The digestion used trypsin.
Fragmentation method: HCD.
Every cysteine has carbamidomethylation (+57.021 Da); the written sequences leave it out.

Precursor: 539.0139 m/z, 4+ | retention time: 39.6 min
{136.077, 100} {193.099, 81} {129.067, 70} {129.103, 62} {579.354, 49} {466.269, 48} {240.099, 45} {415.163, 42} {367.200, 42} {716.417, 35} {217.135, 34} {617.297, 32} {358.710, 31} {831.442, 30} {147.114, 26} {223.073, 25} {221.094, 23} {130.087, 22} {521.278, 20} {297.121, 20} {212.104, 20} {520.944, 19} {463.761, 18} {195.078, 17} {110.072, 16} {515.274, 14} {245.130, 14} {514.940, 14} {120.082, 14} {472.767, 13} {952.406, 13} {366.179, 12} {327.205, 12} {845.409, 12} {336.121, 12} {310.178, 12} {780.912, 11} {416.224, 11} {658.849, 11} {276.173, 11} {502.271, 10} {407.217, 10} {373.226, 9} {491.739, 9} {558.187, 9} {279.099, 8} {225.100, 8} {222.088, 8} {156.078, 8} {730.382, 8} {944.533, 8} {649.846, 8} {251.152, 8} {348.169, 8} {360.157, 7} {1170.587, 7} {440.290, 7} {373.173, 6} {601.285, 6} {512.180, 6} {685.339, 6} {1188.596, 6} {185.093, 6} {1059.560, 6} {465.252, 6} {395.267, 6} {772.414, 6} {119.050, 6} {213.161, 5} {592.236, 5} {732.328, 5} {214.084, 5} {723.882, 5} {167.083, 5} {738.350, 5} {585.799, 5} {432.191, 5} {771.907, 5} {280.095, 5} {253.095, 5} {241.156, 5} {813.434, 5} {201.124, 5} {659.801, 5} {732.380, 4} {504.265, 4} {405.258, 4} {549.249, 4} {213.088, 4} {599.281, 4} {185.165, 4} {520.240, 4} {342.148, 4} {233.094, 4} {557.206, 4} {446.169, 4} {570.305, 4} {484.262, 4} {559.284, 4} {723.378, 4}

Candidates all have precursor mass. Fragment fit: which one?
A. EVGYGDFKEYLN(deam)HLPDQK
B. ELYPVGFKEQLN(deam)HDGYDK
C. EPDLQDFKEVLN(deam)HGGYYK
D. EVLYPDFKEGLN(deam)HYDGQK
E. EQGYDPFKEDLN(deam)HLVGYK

Candidate E: EQGYDPFKEDLN(deam)HLVGYK.

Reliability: high
Peak identities: imm Y (136.077), int(GY-CO) (193.099), y1-H2O (129.103), y5 (579.354), y4 (466.269), b2-H2O (240.099), y3 (367.200), y6 (716.417), int(PF-CO) (217.135), int(PFKED) (617.297), y6^2 (358.710), y7 (831.442), y1 (147.114), int(GY) (221.094), y1-NH3 (130.087), y9-H2O^2 (521.278), b3-H2O (297.121), y13^3 (520.944), imm H (110.072), int(PF) (245.130), imm F (120.082), y8^2 (472.767), int(LN(deam)H) (366.179), int(GYD) (336.121), y2 (310.178), y13^2 (780.912), y7^2 (416.224), y11^2 (658.849), int(FK) (276.173), int(PFKE) (502.271), int(PFK) (373.226), int(YD) (279.099), int(N(deam)H-CO) (225.100), int(PFKEDL) (730.382), y8 (944.533), y11-H2O^2 (649.846), int(HL) (251.152), int(DPF) (360.157), y10-H2O (1170.587), int(KED) (373.173), y10 (1188.596), int(DP-CO) (185.093), y9 (1059.560), int(N(deam)HLV) (465.252), y13-H2O^2 isotope (772.414), int(LV) (213.161), y12-H2O^2 isotope (723.882), y10-H2O^2 (585.799), y13-H2O^2 (771.907), int(N(deam)H) (253.095), y12^2 (732.380), int(DP) (213.088), int(LV-CO) (185.165), y14^3 (559.284), y12-H2O^2 (723.378)